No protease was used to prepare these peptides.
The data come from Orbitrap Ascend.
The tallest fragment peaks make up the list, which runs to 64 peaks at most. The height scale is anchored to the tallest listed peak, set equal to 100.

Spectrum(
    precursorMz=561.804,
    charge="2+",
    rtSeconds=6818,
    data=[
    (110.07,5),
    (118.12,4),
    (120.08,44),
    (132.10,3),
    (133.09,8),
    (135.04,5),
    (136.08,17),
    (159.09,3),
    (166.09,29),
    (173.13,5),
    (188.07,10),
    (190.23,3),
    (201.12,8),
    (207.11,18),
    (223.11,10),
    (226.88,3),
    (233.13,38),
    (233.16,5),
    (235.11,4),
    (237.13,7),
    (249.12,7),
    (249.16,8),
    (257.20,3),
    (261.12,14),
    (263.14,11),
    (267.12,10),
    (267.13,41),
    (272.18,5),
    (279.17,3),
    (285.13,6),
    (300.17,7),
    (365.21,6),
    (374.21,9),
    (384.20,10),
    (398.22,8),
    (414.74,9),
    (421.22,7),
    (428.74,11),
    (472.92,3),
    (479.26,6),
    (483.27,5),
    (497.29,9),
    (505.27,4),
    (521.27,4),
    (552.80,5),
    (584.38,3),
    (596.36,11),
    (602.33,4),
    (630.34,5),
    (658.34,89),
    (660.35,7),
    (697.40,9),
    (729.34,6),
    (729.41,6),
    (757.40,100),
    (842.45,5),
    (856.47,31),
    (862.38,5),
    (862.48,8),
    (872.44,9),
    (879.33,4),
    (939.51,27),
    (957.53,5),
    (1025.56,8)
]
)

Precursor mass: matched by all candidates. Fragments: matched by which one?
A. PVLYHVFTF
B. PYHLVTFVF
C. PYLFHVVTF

Answer: C
Matched b and y ions: 7 for A, 6 for B and 14 for C.

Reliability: very strong, 99%
What each peak is: 166.09: y1+, 267.13: y2+, 602.33: y5+, 862.48: y7+, 1025.56: y8+, 261.12: b2+, 374.21: b3+, 521.27: b4+, 658.34: b5+, 757.40: b6+, 856.47: b7+, 428.74: b7++, 957.53: b8+, 479.26: b8++, 249.12: y2-H2O+, 939.51: b8-H2O+, 233.13: a2+, 630.34: a5+, 729.41: a6+, 552.80: p-H2O++, 173.13: int(VT-CO), 201.12: int(VT), 237.13: int(HV), 285.13: int(FH), 384.20: int(FHV), 398.22: int(LFH), 483.27: int(FHVV), 497.29: int(LFHV), 110.07: immonium H, 120.08: immonium F, 136.08: immonium Y